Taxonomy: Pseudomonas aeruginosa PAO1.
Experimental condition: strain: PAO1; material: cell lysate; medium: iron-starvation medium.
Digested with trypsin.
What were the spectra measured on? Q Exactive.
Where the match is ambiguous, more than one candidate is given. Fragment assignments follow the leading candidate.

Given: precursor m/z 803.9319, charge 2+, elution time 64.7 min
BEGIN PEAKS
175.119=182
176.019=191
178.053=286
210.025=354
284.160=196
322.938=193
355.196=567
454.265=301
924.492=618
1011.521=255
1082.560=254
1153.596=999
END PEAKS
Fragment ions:
y1	175.119
b3	284.160
b4	355.196
b5	454.265
y8	924.492
y9	1011.521
y10	1082.560
y11	1153.596
Possible peptides: {"SPVAVAASPVSHESIR": "fairly confident, 90%"}
Explained intensity: 77% | Bond coverage: 7 of 15 | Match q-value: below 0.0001 | Measured neutral mass: 1605.849 Da